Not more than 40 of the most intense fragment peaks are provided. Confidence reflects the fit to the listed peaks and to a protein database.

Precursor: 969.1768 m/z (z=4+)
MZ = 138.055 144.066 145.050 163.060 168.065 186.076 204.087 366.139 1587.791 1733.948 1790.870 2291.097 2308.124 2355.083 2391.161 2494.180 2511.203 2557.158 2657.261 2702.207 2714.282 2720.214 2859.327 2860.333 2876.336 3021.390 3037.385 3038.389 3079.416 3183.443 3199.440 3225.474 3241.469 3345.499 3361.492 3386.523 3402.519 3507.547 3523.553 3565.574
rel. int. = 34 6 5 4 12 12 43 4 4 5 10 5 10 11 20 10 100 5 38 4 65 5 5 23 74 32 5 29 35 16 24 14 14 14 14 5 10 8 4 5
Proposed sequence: unidentified
Observed mass: 3872.678 Da

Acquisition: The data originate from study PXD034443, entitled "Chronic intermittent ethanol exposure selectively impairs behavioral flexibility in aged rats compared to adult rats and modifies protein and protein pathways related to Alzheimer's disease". Organism(s): Rattus norvegicus. Experimental condition: material: hippocampus; time: young adult (8 weeks old at start); tmt mix: ethanol gavage and water gavage rats; fraction: 2. Peptides were generated by digestion with trypsin. Analysis was carried out on Q Exactive HF.